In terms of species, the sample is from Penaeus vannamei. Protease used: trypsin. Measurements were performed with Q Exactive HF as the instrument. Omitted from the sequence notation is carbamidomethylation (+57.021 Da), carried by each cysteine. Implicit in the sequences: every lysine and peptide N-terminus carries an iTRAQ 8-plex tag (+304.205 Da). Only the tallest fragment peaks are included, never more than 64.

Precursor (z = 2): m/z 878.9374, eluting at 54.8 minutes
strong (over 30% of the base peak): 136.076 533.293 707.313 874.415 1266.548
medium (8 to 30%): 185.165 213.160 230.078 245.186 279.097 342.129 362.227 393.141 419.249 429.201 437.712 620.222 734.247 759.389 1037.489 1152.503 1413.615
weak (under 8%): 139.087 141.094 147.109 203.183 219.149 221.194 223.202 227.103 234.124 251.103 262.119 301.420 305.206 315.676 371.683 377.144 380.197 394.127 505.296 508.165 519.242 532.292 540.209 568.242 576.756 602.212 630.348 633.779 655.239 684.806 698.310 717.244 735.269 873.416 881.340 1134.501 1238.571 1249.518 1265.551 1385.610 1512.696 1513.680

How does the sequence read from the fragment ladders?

The precursor m/z of 878.9374 at charge 2+ translates to a neutral mass of 1755.860 Da.

b-ion series, N-terminus onward, starting at 1.007 (a proton):
b1 362.227: +361.220 = G with the terminal +304.21
b2 419.249: +57.022 = G
b3 533.293: +114.044 = N
b4 630.348: +97.055 = P
b5 759.389: +129.041 = E
b6 874.415: +115.026 = D
b7 1037.489: +163.074 = Y
b8 1152.503: +115.014 = D
b9 1266.548: +114.045 = N
b10 1413.615: +147.067 = F
b11 1512.696: +99.081 = V
Delta (MH+ - H2O - last b): 226.16 = possibly L/I + L/I

Reading, N- to C-terminus: GGNPEDYDNFV[226.16 Da] (unresolved stretches are given as masses).

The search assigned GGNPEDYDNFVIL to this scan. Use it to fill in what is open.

226.16: IL, 226.168 by calculation
The whole peptide comes to 1755.862 Da, against 1755.860 measured.

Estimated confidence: 99%
Annotated peaks: {"245.186": "y2", "362.227": "b1", "419.249": "b2", "533.293": "b3", "630.348": "b4", "759.389": "b5", "874.415": "b6", "1037.489": "b7", "1152.503": "b8", "1266.548": "b9", "1413.615": "b10", "1512.696": "b11", "1134.501": "b8-H2O", "1249.518": "b9-NH3", "505.296": "a3", "185.165": "int(VI-CO)", "213.160": "int(VI)", "227.103": "int(PE)", "230.078": "int(DN)", "234.124": "int(NF-CO)", "251.103": "int(DY-CO)", "262.119": "int(NF)", "279.097": "int(DY)", "342.129": "int(PED)", "377.144": "int(DNF)", "393.141": "int(YDN)", "508.165": "int(DYDN)", "540.209": "int(YDNF)", "136.076": "imm(Y)"}